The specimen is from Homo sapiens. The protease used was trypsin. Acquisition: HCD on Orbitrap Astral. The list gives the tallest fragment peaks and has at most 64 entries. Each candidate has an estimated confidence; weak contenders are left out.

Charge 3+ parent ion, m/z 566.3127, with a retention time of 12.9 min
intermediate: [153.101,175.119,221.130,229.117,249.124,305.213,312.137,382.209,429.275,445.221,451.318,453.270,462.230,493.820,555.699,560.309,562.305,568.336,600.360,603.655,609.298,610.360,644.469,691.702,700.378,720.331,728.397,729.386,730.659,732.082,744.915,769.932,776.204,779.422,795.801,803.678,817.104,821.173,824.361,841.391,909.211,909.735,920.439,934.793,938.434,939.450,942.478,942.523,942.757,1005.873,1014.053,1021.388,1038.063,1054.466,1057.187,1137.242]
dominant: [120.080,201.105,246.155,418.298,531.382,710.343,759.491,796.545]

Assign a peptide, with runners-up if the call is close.
[TMTpro]-IILDPMTFSEAR [0.99]

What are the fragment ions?
120.080 immonium F
175.119 y1
221.130 int(TF-CO)
229.117 int(LD)
246.155 y2
249.124 int(TF)
305.213 cleaved tag
418.298 b1
462.230 y4
531.382 b2
560.309 precursor-H2O+++
609.298 y5
644.469 b3
710.343 y6
759.491 b4
824.361 y7-NH3
841.391 y7
938.434 y8

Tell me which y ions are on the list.
y1, y2, y4, y5, y6, y7 and y8.

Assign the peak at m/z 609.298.
m/z 609.298 corresponds to y5, i.e. the last 5 residues (FSEAR), charge 1+.